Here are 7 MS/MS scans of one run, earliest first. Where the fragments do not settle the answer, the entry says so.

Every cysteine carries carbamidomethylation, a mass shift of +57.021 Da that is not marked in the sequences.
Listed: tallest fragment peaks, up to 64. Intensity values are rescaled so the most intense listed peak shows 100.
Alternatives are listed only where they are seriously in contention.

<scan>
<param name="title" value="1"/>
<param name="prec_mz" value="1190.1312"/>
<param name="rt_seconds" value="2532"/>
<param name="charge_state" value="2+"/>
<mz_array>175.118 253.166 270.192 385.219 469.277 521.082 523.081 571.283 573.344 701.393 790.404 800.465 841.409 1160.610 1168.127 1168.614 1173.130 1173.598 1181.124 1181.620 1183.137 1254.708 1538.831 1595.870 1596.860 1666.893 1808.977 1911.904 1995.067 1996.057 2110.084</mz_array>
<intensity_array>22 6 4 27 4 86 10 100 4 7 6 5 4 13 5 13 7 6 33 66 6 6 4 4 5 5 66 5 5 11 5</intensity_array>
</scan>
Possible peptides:
#1 LRDADAAAGHFAQIAAVGASPITR - fairly confident
Mass error: +1.0 ppm
Assignments:
- 175.118: y1
- 573.344: y5
- 701.393: y7
- 800.465: y8
- 1254.708: y13
- 1538.831: y15
- 1595.870: y16
- 1666.893: y17
- 1808.977: y19
- 1995.067: y21
- 2110.084: y22
- 270.192: b2
- 385.219: b3
- 571.283: b5
- 841.409: b9
- 790.404: b16++
- 469.277: y4-NH3
- 253.166: b2-NH3
- 1181.124: precursor-H2O++
- 1181.620: precursor-NH3++
- 1596.860: y16 M+1
- 1996.057: y21 M+1

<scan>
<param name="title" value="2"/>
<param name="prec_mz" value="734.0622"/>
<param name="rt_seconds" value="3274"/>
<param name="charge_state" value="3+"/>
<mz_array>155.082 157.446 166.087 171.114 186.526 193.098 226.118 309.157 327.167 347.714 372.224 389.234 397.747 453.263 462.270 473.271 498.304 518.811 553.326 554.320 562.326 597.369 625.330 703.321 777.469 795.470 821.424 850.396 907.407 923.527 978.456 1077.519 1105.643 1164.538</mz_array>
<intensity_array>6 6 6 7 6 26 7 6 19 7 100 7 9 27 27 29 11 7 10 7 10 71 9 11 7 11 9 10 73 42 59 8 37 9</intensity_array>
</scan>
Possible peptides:
#1 LRLDVPTQLSVAGFDDTPGAK - confident
Mass error: +5.1 ppm
Assignments:
- 372.224: y4
- 473.271: y5
- 703.321: y7
- 850.396: y8
- 907.407: y9
- 978.456: y10
- 1077.519: y11
- 1164.538: y12
- 498.304: b4
- 597.369: b5
- 347.714: b6++
- 795.470: b7
- 923.527: b8
- 462.270: b8++
- 518.811: b9++
- 562.326: b10++
- 777.469: b7-H2O
- 389.234: b7-H2O++
- 453.263: b8-H2O++
- 1105.643: b10-H2O
- 553.326: b10-H2O++
- 155.082: int(PG)
- 171.114: int(VA)
- 226.118: int(PGA)
- 309.157: int(PTQ-H2O)
- 327.167: int(PTQ)

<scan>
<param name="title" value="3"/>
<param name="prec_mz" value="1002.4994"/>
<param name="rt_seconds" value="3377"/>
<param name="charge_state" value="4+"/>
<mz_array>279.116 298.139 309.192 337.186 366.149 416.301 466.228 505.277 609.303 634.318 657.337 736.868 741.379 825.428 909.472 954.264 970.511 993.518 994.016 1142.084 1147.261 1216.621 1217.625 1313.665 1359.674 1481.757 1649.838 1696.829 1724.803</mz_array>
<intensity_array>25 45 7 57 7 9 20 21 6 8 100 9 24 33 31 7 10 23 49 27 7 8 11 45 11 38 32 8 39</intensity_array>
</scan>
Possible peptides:
#1 MFSPFAYVRPEDAAAAPAEPAPAPAPAPPSDDSLADLKR - fairly confident
Mass error: +2.8 ppm
Assignments:
- 416.301: y3
- 1216.621: y11
- 1313.665: y12
- 657.337: y12++
- 1481.757: y14
- 741.379: y14++
- 1649.838: y16
- 825.428: y16++
- 909.472: y18++
- 993.518: y20++
- 1142.084: y23++
- 279.116: b2
- 366.149: b3
- 1724.803: b16
- 298.139: int(PAE)
- 337.186: int(PAPA)
- 466.228: int(PAEPA)
- 505.277: int(PAPAPA)
- 994.016: y20++ M+1
- 1217.625: y11 M+1

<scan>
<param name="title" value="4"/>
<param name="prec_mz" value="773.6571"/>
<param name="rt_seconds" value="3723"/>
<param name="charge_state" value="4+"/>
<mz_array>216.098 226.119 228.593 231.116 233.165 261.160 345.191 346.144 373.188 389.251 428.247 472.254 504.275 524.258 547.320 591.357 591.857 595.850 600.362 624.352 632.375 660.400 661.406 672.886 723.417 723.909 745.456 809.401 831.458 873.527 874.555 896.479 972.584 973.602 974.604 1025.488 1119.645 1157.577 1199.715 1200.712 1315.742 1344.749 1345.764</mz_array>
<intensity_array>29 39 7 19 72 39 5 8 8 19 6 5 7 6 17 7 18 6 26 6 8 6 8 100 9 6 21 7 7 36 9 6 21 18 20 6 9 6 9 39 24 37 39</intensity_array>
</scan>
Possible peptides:
#1 FLSQPFHVAEQFTNTPGAFVQLKDTIR - fairly confident
Mass error: +2.1 ppm
Assignments:
- 389.251: y3
- 504.275: y4
- 632.375: y5
- 745.456: y6
- 873.527: y7
- 972.584: y8
- 1119.645: y9
- 595.850: y10++
- 624.352: y11++
- 1344.749: y12
- 672.886: y12++
- 723.417: y13++
- 261.160: b2
- 233.165: a2
- 216.098: int(SQ)
- 226.119: int(QP)
- 373.188: int(QPF)
- 472.254: int(PGAFV)
Likely also present: MVDPQTVLLTGLTR (2+, m/z 772.43): b2 231.116, b3 346.144, y5 547.320, y6 660.400, y9 973.602

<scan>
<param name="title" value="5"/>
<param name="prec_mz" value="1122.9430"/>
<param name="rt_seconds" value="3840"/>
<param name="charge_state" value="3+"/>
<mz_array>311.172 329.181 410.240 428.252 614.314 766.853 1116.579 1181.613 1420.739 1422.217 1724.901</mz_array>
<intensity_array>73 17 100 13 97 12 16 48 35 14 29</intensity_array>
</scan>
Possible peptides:
#1 NITVVPEIETPGHALAPIVAYPQLGTAPPDASK - tentative
Assignments:
- 614.314: y6
- 1181.613: y12
- 1724.901: y17
- 1420.739: y28++
- 329.181: b3
- 428.252: b4
- 311.172: b3-H2O
- 410.240: b4-H2O

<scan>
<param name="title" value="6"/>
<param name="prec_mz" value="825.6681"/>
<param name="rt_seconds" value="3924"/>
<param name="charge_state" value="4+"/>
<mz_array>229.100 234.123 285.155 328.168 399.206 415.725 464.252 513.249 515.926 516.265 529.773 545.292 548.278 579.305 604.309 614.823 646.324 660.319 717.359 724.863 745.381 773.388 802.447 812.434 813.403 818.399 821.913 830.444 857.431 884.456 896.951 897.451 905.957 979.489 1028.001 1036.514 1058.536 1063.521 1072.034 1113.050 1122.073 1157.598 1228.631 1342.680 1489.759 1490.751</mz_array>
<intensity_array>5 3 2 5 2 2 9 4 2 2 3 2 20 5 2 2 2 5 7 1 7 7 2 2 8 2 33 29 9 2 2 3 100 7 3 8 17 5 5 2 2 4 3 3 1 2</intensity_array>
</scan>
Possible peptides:
#1 KGMDTLALPMVANFPAPPTEEASTAIWRER - fairly confident
Mass error: -1.4 ppm
Assignments:
- 545.292: y9++
- 724.863: y12++
- 773.388: y13++
- 515.926: y13+++
- 821.913: y14++
- 548.278: y14+++
- 857.431: y15++
- 905.957: y16++
- 604.309: y16+++
- 979.489: y17++
- 1036.514: y18++
- 1072.034: y19++
- 646.324: b6
- 717.359: b7
- 830.444: b8
- 415.725: b8++
- 464.252: b9++
- 1058.536: b10
- 529.773: b10++
- 1157.598: b11
- 579.305: b11++
- 1228.631: b12
- 614.823: b12++
- 1342.680: b13
- 1489.759: b14
- 745.381: b14++
- 896.951: y16-H2O++
- 897.451: y16-NH3++
- 1028.001: y18-NH3++
- 1063.521: y19-NH3++
- 1113.050: y20-NH3++
- 812.434: b8-H2O
- 802.447: a8
- 229.100: int(PM)
- 285.155: int(VAN)
- 328.168: int(PMV)
- 399.206: int(PMVA)
- 513.249: int(PMVAN)
- 660.319: int(PMVANF)
- 516.265: y13+++ M+1
- 1490.751: b14 M+1

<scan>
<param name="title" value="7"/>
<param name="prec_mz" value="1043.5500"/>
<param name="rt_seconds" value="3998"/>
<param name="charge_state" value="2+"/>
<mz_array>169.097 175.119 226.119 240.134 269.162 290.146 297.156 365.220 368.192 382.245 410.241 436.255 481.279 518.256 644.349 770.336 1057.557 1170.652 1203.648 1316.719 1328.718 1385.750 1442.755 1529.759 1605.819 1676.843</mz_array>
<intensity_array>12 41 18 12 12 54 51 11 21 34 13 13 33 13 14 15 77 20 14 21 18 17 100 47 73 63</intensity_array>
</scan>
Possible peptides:
#1 GPAALAYGGSAIGGVVNIIDDR - confident
Mass error: -0.0 ppm
Assignments:
- 175.119: y1
- 290.146: y2
- 518.256: y4
- 1057.557: y10
- 1170.652: y11
- 1328.718: y13
- 1385.750: y14
- 1442.755: y15
- 1605.819: y16
- 1676.843: y17
- 226.119: b3
- 297.156: b4
- 410.241: b5
- 481.279: b6
- 644.349: b7
- 269.162: a4
- 382.245: a5
- 169.097: int(PA)
- 240.134: int(PAA)

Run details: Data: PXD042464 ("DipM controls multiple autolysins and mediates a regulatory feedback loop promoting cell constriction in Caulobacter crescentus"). The sample material stems from Caulobacter vibrioides. Sample conditions: strain: NA1000 derivative; material: cells; extract: anti-FLAG co-immunoprecipitation after formaldehyde crosslinking. The protease used was trypsin. Mass spectrometer Q Exactive Plus, fragmentation HCD.